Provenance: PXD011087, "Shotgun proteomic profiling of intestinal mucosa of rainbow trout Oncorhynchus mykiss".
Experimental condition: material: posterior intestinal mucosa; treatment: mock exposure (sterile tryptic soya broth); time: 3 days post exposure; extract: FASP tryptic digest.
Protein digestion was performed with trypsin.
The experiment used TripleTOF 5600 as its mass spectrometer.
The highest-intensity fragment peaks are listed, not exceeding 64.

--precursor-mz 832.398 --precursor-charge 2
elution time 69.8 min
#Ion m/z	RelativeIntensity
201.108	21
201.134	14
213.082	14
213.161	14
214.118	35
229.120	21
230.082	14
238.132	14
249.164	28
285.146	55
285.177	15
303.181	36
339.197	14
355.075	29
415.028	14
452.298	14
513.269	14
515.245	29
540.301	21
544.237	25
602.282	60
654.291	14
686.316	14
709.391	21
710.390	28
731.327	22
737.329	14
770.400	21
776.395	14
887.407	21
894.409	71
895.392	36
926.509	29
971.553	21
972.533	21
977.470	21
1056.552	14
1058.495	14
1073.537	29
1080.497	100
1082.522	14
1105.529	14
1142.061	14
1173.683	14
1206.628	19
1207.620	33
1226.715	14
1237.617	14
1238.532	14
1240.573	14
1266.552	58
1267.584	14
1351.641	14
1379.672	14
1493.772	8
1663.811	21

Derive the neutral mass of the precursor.
Result 1662.781 Da; calc: (m/z − 1.00728) × 2.

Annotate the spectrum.
303.181 y2
602.282 y5
731.327 y6
894.409 y7
1266.552 y9
214.118 b2
770.400 b6

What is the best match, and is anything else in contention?
VNALWWYESPDQR
Posterior probability: 99%
Not ruled out: none

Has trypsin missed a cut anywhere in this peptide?
None.

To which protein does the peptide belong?
Nipsnap homolog 3A (C. elegans) (nipsnap3a, A0A060W7P2), residues 199 to 211.

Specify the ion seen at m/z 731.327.
The ion observed at m/z 731.327 is y6. It represents the last 6 residues (ESPDQR), charge 1+.